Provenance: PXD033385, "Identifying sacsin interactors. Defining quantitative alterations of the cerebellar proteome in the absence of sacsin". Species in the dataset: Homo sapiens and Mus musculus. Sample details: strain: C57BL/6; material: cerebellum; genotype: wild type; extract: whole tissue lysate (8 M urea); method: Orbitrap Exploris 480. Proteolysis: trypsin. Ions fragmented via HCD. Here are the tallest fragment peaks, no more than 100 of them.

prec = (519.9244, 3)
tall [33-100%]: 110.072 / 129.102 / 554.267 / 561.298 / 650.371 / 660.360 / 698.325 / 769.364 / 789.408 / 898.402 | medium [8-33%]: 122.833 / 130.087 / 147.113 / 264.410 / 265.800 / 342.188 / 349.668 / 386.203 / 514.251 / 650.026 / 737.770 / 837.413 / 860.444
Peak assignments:
147.113,y1 +K
561.298,y4 +ERE
660.360,y5 +V
789.408,y6 +E
860.444,y7 +A
342.188,b3 +NRA
554.267,b5 +PD
698.325,b7 +SG
349.668,b7 2+
769.364,b8 +A
898.402,b9 +E
129.102,y1-H2O
130.087,y1-NH3
386.203,y6-H2O 2+
514.251,precursor-NH3 3+
Match: NRAPDSGAEVEREK, very strong
Modified residues: none | Elemental formula: C62H104N22O25 | Matched intensity: 78% | Backbone bonds with an ion: 7 of 13 | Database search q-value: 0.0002 | From protein: Microtubule-associated protein 1A (Map1a, Q9QYR6) | Neutral mass: 1556.751 Da | Order not fixed by the main ion series: N1-A3, P4-D5, S6-G7, E11-E13